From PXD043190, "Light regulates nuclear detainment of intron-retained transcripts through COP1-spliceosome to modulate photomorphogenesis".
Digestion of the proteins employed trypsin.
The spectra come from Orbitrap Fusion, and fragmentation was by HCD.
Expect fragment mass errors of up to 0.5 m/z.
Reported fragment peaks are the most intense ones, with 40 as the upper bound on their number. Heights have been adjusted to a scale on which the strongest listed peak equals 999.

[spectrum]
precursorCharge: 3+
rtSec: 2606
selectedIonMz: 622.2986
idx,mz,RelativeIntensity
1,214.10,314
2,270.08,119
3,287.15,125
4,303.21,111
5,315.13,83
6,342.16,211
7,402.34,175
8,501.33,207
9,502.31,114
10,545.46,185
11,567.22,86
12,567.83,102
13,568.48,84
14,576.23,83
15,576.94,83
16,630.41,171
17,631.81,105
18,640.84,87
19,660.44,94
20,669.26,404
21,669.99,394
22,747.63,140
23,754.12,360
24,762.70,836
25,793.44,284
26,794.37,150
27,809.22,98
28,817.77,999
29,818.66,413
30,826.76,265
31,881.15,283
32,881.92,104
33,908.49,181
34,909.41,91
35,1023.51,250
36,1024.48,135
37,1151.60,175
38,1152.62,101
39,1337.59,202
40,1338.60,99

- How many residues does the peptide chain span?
  It contains 15 residues.

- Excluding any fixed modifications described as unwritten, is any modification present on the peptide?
  No, nothing to report.

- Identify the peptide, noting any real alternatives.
  NVQWGEQDDYEVVRK
Confidence: very high

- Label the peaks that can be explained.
  b(2) = 214.10, y(2) = 303.21, b(3) = 342.16, y(3) = 402.34, y(4) = 501.33, b(5)-H2O = 567.22, y(9)^2 = 576.23, y(5) = 630.41, y(10)-H2O^2 = 631.81, y(10)^2 = 640.84, y(11)-H2O^2 = 660.44, y(11)^2 = 669.26, y(12)^2 = 762.70, y(6) = 793.44, y(6) iso1 = 794.37, y(13)^2 = 826.76, y(7) = 908.49, y(7) iso1 = 909.41, y(8) = 1023.51, y(8) iso1 = 1024.48, y(9) = 1151.60, y(9) iso1 = 1152.62, y(11) = 1337.59, y(11) iso1 = 1338.60

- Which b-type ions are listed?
  b2 and b3.